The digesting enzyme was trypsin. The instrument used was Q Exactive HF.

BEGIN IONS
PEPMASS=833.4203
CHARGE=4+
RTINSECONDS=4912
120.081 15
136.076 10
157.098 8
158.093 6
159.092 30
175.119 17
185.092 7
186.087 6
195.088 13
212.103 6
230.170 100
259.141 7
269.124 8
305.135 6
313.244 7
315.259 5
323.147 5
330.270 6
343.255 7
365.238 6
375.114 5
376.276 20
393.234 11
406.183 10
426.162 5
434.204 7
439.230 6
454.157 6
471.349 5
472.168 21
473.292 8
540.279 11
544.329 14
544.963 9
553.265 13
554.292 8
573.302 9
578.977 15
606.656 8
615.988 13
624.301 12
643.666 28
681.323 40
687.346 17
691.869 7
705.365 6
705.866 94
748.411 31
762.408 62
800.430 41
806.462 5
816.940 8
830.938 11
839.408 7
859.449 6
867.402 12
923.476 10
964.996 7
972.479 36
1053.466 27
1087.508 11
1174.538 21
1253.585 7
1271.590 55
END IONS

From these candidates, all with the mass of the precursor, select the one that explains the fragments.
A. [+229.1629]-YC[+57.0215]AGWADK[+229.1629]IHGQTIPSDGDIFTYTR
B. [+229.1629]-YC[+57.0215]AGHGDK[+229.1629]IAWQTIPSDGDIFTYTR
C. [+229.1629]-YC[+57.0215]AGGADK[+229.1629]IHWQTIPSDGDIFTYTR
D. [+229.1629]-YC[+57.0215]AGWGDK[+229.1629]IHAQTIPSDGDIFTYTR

Select A ([+229.1629]-YC[+57.0215]AGWADK[+229.1629]IHGQTIPSDGDIFTYTR). For the b and y ions, the match counts are 23 for A, 17 for B, 17 for C and 18 for D.

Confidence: very high
Annotated peaks: [(230.170, "intact tag"), (705.866, "b8^2+"), (762.408, "b9^2+"), (1271.590, "y11"), (800.430, "y6"), (681.323, "b4"), (972.479, "y8"), (159.092, "immonium W"), (1053.466, "b7"), (472.168, "internal PSDGD"), (1174.538, "y10"), (687.346, "y5"), (175.119, "y1"), (120.081, "immonium F"), (544.329, "internal ADK[+229.1629]"), (615.988, "b12^3+"), (553.265, "b2"), (195.088, "internal HG"), (624.301, "b3"), (867.402, "b5"), (393.234, "b1"), (1087.508, "y9"), (830.938, "b10^2+"), (540.279, "y4"), (136.076, "immonium Y"), (923.476, "b12^2+"), (573.302, "b11^3+"), (554.292, "b10^3+"), (157.098, "internal PS-CO"), (473.292, "internal DK[+229.1629]"), (839.408, "a5"), (964.996, "b13-H2O^2+"), (1253.585, "y11-H2O"), (185.092, "internal PS"), (259.141, "y2-NH3"), (158.093, "y1-NH3"), (859.449, "b11^2+"), (439.230, "y3"), (186.087, "internal GQ"), (365.238, "a1"), (323.147, "internal HGQ"), (375.114, "internal SDGD"), (471.349, "internal K[+229.1629]I")]